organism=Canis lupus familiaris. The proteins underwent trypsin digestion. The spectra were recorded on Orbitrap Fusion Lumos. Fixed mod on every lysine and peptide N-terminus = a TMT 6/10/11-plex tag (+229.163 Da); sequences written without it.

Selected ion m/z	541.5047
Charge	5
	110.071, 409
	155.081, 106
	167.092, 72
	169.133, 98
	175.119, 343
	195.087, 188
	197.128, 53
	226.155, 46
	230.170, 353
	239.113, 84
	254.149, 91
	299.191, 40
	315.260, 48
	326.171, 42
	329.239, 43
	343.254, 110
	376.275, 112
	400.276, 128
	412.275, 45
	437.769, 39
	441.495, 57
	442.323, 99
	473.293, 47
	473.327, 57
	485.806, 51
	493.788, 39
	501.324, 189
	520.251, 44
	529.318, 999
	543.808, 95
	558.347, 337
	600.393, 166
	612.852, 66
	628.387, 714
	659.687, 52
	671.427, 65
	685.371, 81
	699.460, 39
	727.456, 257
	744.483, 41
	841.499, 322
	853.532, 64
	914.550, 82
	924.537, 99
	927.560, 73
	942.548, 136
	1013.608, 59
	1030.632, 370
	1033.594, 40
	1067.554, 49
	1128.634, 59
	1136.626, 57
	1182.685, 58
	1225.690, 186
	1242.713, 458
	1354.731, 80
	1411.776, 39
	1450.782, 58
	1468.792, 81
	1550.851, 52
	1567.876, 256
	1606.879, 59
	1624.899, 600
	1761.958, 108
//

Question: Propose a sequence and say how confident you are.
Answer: LGEVVNTHGPVEPDKDNIRR (99%)

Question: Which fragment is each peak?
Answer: [(175.119, "y1 +R"), (558.347, "y4 +NIR"), (1030.632, "y6 +KD"), (1242.713, "y8 +PD"), (1567.876, "y11 +PVE"), (1624.899, "y12 +G"), (1761.958, "y13 +H"), (659.687, "y15^3 +NT"), (343.254, "b1 +L"), (400.276, "b2 +G"), (529.318, "b3 +E"), (628.387, "b4 +V"), (727.456, "b5 +V"), (841.499, "b6 +N"), (942.548, "b7 +T"), (1136.626, "b9 +HG"), (1013.608, "y6-NH3"), (1128.634, "y7-NH3"), (1225.690, "y8-NH3"), (612.852, "y8-H2O^2"), (1354.731, "y9-NH3"), (1550.851, "y11-NH3"), (1606.879, "y12-H2O"), (924.537, "b7-H2O"), (315.260, "a1"), (501.324, "a3"), (600.393, "a4"), (699.460, "a5"), (914.550, "a7"), (155.081, "int(GP)"), (167.092, "int(HG-CO)"), (169.133, "int(PV-CO)"), (195.087, "int(HG)"), (197.128, "int(PV)"), (239.113, "int(TH)"), (254.149, "int(GPV)"), (326.171, "int(PVE)"), (473.293, "int(DK)"), (685.371, "int(PDKD)"), (110.071, "H immonium"), (230.170, "cleaved tag")]

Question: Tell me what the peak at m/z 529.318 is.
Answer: You are looking at b3 at m/z 529.318, which corresponds to the first 3 residues (LGE), charge 1+.

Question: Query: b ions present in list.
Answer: b1, b2, b3, b4, b5, b6, b7 and b9.

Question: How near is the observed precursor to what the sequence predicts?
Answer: The calculated m/z equals 541.5047; accordingly, the error equals +0.1 ppm.

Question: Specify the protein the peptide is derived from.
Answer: Glycylpeptide N-tetradecanoyltransferase (NMT1, A0A8C0MIU6), residues 128 to 147.